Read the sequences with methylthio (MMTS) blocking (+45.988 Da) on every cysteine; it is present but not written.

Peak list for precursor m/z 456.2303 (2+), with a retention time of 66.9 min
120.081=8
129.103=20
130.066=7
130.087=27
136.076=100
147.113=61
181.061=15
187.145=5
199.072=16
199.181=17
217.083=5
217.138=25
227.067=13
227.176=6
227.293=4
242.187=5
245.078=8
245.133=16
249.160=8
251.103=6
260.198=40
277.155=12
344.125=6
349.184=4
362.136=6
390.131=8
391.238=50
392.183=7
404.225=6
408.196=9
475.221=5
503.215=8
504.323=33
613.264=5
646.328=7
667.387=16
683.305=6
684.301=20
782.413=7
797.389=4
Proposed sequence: EDYLMIK (99%)
Modifications: none
Elemental formula: C41H66N8O13S
Calculated monoisotopic mass: 910.4470 Da
Matched intensity: 76%
Cleavages seen: 6 of 6
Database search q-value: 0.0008
Order not fixed by the main ion series: none
Matched peaks: 147.11 is y1, 260.20 is y2, 391.24 is y3, 504.32 is y4, 667.39 is y5, 782.41 is y6, 245.08 is b2, 129.10 is y1-H2O, 130.09 is y1-NH3, 242.19 is y2-H2O, 227.07 is b2-H2O, 390.13 is b3-H2O, 503.22 is b4-H2O, 217.08 is a2, 217.14 is int LM-CO, 245.13 is int LM, 249.16 is int YL-CO, 277.16 is int YL, 392.18 is int DYL, 408.20 is int YLM, 136.08 is imm. Y

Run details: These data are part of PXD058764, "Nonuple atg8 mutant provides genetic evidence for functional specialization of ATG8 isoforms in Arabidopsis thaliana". Origin (species): Arabidopsis thaliana. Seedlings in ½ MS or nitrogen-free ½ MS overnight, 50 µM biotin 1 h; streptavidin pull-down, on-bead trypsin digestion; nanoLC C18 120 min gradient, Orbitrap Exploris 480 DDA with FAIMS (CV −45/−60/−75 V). Experimental condition: strain: Col-0; material: seedlings, 7-day-old; extract: streptavidin pull-down of biotinylated proteins, on-bead trypsin digest. Proteins were digested with trypsin. Note that the data were acquired on Orbitrap Exploris 480 with HCD fragmentation.